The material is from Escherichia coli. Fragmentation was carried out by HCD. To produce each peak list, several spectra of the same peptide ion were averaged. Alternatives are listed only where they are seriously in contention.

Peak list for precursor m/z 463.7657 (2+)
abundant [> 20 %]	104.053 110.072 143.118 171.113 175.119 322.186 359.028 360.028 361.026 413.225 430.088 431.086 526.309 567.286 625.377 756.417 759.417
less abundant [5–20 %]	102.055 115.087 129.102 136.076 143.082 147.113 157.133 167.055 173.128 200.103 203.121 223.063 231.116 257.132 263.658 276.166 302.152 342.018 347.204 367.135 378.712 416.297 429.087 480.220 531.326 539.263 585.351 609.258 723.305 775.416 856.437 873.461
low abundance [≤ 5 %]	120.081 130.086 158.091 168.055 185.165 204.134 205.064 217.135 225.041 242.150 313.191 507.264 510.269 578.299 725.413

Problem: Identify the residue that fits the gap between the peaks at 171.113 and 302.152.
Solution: A gap of 131.039 fits methionine (M), residue mass 131.040.

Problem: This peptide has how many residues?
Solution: It contains 8 residues.

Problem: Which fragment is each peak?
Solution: 175.119 -> y1+, 276.166 -> y2+, 413.225 -> y3+, 526.309 -> y4+, 263.658 -> y4++, 625.377 -> y5+, 313.191 -> y5++, 756.417 -> y6+, 378.712 -> y6++, 171.113 -> b2+, 302.152 -> b3+, 158.091 -> y1-NH3+, 143.118 -> a2+, 203.121 -> int(MV-CO), 231.116 -> int(MV), 104.053 -> imm. M, 110.072 -> imm. H

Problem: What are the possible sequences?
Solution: GIMVIHTR (confident, 99%)